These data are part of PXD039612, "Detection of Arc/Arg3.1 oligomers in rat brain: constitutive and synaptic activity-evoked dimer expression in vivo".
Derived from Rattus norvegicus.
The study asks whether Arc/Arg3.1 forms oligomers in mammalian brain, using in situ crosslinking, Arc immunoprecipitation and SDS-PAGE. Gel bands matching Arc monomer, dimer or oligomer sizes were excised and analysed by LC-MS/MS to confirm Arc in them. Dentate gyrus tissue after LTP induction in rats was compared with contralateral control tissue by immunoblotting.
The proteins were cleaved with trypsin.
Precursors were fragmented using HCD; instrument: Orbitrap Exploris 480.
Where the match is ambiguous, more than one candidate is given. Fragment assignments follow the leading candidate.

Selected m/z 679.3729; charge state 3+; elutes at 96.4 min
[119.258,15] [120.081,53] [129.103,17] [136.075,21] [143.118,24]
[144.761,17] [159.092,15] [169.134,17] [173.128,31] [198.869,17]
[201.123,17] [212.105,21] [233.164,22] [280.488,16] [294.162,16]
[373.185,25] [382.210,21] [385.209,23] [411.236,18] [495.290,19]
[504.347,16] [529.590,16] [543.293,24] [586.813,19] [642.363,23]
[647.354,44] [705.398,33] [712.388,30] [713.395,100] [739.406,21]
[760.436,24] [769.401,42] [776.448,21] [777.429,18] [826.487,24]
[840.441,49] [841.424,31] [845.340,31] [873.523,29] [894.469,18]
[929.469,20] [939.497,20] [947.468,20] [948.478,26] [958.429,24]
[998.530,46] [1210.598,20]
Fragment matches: 712.388 -> y6, 769.401 -> y7, 385.209 -> y7++, 840.441 -> y8, 939.497 -> y9, 382.210 -> b3, 495.290 -> b4, 642.363 -> b5, 713.395 -> b6, 826.487 -> b7, 998.530 -> b9, 129.103 -> y1-H2O, 776.448 -> y8-CH4SO, 143.118 -> a1, 543.293 -> int(PNIFA), 120.081 -> F immonium
Plausible peptides:
* (cam)-IPNIFAIGDVVAGPM(ox)LAHK (prob. 0.75)
* none of these (prob. 0.25)